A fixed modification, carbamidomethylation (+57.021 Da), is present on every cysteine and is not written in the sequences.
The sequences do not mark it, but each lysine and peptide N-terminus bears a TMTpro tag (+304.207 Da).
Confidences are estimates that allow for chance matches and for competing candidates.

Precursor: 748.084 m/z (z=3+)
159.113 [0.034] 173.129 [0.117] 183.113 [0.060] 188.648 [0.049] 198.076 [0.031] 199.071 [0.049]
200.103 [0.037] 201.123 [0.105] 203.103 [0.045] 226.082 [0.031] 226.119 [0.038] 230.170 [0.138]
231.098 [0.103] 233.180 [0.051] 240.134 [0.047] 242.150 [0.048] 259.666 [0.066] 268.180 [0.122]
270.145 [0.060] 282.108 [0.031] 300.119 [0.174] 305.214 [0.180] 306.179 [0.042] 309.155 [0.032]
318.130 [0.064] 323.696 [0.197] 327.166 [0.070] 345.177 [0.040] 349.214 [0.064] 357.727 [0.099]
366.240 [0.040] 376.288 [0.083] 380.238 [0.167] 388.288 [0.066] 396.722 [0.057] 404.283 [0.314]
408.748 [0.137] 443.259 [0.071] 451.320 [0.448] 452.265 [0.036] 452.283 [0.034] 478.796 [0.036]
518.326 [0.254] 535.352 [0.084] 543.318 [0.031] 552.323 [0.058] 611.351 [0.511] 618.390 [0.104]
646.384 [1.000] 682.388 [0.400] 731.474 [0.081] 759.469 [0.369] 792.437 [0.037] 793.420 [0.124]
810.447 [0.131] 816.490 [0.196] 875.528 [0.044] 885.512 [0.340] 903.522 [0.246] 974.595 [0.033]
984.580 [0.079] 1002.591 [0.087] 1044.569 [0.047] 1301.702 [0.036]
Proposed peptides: {"VNQIGSVTESLQACK": 0.70, "VNQIGSVTESIQACK": 0.30}
These differ only by I and L, which have the same mass.
Peak identities for the leading candidate:
173.129,int VT-CO
183.113,int VT-H2O
200.103,int QA
201.123,int VT
203.103,int TE-CO
231.098,int TE
242.150,int QI
300.119,int TES-H2O
305.214,intact tag
306.179,y2++
318.130,int TES
345.177,int GSVT
376.288,a1+
404.283,b1+
451.320,y1+
518.326,b2+
611.351,y2+
618.390,a3+
646.384,b3+
682.388,y3+
731.474,a4+
759.469,b4+
792.437,y4-H2O+
793.420,y4-NH3+
810.447,y4+
816.490,b5+
875.528,a6+
885.512,b6-H2O+
903.522,b6+
974.595,a7+
984.580,b7-H2O+
1002.591,b7+
1301.702,b10-H2O+

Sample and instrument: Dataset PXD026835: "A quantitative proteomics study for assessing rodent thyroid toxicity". The sample under study is from Rattus norvegicus. The proteins underwent trypsin digestion. Spectra were acquired by HCD fragmentation; the instrument was Q Exactive HF.